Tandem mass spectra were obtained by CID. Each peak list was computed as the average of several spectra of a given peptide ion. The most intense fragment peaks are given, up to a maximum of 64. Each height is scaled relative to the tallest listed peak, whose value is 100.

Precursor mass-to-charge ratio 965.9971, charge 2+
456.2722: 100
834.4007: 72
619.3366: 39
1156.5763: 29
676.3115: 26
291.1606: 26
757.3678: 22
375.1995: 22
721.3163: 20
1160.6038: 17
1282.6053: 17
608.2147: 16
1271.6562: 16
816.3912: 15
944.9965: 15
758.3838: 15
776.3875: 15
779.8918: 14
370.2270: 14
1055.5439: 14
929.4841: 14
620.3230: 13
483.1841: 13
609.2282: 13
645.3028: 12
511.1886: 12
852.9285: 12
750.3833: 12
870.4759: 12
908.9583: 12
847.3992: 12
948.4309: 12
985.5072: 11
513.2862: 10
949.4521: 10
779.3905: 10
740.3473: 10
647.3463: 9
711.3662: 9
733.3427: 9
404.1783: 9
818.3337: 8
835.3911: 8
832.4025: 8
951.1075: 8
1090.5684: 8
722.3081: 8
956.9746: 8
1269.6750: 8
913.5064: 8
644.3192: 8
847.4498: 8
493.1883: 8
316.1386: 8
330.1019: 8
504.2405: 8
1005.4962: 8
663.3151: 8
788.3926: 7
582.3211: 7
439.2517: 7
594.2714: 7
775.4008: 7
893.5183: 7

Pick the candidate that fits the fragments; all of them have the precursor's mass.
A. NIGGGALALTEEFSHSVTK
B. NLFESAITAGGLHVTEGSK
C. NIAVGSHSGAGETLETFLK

Choice B (NLFESAITAGGLHVTEGSK).

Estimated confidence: almost certain
Peak labels:
291.1606,y3
375.1995,b3
504.2405,b4
620.3230,y6
644.3192,b6-18
645.3028,b6-17
647.3463,b13-18^2+
740.3473,y7-17
757.3678,y7
758.3838,b7-17
775.4008,b7
870.4759,y8
908.9583,y18^2+
929.4841,b9-18
956.9746,precursor-18^2+
1055.5439,y11
1156.5763,y12
1269.6750,y13